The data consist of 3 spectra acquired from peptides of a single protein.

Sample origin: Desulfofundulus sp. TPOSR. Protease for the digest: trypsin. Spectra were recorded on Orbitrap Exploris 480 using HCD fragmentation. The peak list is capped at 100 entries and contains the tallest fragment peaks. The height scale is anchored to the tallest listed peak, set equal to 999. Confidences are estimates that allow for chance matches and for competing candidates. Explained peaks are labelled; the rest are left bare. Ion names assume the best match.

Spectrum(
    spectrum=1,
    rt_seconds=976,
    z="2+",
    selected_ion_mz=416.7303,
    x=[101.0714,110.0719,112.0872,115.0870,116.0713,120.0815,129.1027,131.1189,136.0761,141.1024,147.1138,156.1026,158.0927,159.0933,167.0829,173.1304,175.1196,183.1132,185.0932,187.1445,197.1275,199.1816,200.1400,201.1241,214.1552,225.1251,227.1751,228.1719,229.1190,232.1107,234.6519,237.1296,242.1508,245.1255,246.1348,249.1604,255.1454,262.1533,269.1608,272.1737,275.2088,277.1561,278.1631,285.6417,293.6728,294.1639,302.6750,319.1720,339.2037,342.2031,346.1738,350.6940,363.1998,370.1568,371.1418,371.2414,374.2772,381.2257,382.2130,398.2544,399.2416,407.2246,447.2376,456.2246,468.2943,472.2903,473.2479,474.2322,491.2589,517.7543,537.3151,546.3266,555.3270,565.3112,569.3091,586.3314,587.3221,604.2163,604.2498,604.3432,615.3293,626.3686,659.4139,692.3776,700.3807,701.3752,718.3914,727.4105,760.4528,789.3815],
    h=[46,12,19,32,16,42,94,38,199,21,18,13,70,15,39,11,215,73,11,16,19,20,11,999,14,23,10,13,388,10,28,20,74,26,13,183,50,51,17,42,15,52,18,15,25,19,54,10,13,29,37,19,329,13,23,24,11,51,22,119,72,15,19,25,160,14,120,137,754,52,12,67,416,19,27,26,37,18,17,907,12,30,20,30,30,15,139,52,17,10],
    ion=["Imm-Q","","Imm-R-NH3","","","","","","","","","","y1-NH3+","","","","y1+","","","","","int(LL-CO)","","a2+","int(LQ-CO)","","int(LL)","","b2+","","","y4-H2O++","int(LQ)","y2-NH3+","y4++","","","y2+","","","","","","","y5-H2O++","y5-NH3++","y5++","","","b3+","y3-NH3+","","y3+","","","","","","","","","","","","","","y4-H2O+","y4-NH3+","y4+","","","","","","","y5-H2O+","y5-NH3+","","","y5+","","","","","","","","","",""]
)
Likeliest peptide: DLLQTSR - 0.98

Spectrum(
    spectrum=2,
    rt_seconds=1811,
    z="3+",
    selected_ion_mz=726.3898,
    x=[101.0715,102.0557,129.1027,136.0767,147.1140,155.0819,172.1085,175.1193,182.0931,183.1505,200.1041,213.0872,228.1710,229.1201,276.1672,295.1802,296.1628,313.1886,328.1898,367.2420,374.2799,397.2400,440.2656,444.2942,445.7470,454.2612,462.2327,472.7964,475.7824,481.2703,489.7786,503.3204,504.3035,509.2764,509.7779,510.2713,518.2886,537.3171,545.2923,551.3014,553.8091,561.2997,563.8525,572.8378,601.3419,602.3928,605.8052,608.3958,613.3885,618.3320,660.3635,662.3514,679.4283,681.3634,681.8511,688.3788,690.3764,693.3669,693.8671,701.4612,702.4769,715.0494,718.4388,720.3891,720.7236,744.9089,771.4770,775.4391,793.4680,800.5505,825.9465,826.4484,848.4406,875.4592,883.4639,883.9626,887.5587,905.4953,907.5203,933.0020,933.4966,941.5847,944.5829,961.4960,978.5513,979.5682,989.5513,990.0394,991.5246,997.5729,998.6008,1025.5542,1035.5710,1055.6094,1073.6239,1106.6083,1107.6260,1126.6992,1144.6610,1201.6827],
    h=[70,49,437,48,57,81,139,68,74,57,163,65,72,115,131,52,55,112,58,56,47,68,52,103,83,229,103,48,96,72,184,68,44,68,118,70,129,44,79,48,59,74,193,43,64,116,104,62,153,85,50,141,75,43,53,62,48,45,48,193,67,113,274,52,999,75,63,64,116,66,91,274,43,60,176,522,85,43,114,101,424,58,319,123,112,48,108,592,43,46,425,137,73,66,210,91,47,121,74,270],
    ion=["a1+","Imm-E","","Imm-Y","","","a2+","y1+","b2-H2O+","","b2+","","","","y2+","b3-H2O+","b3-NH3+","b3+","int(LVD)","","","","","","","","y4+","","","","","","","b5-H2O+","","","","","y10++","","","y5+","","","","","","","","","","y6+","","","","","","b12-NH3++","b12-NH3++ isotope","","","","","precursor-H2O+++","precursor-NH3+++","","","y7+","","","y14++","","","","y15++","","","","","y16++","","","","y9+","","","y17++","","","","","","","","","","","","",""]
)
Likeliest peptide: QALVDYLREKGEITVGETR - 0.99

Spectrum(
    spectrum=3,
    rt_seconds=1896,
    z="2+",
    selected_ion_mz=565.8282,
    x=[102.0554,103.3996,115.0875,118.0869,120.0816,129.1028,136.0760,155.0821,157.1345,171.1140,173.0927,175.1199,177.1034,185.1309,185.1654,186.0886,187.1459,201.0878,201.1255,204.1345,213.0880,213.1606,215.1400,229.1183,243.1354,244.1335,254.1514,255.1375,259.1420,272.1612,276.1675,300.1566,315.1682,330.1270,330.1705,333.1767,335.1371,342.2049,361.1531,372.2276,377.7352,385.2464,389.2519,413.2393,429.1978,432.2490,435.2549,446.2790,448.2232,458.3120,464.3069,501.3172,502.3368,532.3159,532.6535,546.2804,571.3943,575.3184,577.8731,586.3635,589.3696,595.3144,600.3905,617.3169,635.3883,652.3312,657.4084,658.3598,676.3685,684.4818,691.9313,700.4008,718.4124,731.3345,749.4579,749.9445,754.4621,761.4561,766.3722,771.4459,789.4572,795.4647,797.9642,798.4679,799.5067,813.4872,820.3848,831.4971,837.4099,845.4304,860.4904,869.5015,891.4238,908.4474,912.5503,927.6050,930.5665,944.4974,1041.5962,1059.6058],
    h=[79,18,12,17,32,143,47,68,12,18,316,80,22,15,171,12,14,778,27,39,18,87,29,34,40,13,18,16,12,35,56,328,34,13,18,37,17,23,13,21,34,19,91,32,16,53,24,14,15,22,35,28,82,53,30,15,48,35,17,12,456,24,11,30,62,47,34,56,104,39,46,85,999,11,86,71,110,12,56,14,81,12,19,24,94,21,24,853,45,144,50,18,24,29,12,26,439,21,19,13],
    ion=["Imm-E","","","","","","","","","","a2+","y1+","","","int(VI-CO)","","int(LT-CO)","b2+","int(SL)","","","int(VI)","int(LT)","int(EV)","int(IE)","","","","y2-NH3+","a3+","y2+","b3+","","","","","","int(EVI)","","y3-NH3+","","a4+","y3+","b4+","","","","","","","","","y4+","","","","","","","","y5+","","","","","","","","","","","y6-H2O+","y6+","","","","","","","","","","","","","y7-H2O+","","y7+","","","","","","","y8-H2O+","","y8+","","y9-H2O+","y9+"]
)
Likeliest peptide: AEVIESLLTR - 0.99
Likely also present: KGFLETLAANGYVEGK (3+), giving y2+ 204.1345, y3+ 333.1767, y4+ 432.2490, b4+ 446.2790, b5+ 575.3184, y5+ 595.3144, y6+ 652.3312, b6+ 676.3685, y7+ 766.3722, b7+ 789.4572, y8+ 837.4099, b8+ 860.4904, y9+ 908.4474

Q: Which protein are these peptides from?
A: Selenocysteine-specific elongation factor (SAMN02745219_02517, A0A1M6J5V9, Desulfofundulus thermosubterraneus).

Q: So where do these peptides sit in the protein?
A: AEVIESLLTR (365-374), QALVDYLREKGEITVGETR (582-600), DLLQTSR (601-607).

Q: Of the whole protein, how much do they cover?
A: 36 of 642 residues (6%).